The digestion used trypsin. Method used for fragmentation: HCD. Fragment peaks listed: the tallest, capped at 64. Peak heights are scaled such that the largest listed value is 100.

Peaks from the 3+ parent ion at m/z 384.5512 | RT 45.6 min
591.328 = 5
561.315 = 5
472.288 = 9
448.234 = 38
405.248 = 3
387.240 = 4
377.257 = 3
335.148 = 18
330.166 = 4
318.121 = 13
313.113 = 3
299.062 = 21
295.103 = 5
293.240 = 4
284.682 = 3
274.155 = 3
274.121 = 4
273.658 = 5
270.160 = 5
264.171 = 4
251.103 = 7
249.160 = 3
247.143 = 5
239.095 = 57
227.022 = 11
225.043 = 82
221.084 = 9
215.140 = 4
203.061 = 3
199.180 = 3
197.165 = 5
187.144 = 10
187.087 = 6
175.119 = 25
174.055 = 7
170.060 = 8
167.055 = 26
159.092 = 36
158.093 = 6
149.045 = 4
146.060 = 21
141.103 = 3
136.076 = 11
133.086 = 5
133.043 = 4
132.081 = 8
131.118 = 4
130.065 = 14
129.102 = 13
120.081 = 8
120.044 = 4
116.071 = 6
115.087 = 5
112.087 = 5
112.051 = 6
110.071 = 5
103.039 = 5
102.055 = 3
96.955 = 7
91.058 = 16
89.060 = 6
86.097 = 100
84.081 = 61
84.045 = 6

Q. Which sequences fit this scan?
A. KYLWILC[Carbamidomethyl]R
Match confidence: near certain, 99%
Also possible: none close

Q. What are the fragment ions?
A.
immonium K-NH3	84.081
immonium L/I	86.097
immonium R-NH3	112.087
immonium C(cam)	133.043
immonium Y	136.076
y1-NH3	158.093
immonium W	159.092
y1	175.119
a2	264.171
b2-H2O	274.155
y2-NH3	318.121
y2	335.148
a3	377.257
b3-H2O	387.240
b3	405.248
y3	448.234
y4	561.315
b4	591.328

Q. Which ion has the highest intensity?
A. Peak at m/z 86.097, assigned immonium L/I: the immonium ion of leucine or isoleucine.

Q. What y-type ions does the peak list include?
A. y1, y2, y3 and y4.

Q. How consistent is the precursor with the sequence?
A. Compared with the calculated m/z (384.5513), the error amounts to -0.3 ppm.

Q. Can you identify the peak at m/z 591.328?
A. The peak at m/z 591.328 is b4: the first 4 residues (KYLW), charge 1+.